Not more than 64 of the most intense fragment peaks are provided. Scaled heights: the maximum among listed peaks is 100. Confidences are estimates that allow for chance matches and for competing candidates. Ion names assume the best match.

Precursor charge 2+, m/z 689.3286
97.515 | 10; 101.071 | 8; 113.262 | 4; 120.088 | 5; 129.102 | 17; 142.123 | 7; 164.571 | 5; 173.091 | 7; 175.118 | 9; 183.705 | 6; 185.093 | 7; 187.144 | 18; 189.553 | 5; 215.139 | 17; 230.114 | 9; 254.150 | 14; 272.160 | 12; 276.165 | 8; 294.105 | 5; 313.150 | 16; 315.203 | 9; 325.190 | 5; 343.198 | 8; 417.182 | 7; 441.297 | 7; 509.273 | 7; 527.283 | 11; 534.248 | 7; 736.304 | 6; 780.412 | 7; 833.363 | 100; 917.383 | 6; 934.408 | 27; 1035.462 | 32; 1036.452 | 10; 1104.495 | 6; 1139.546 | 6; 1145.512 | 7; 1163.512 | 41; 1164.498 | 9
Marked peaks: 175.118 (y1), 276.165 (y2), 534.248 (y4), 736.304 (y6), 833.363 (y7), 417.182 (y7^2+), 934.408 (y8), 1035.462 (y9), 1163.512 (y11), 215.139 (b2), 272.160 (b3), 343.198 (b4), 917.383 (y8-17), 1145.512 (y11-18), 254.150 (b3-18), 325.190 (b4-18), 527.283 (b6-18), 187.144 (a2), 315.203 (a4), 173.091 (int. AT), 185.093 (int. PS), 230.114 (int. TGA)
Sequences that fit:
1) LTGATTPSDEETR 99%
Modified residues: none | Theoretical neutral mass: 1376.6420 Da | Explained intensity: 72% | Bond coverage: 9 of 12 | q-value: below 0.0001 | Neutral mass: 1376.643 Da

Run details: Sample species: Arabidopsis thaliana. Proteolysis was carried out with trypsin. MS/MS acquired on Q Exactive Plus.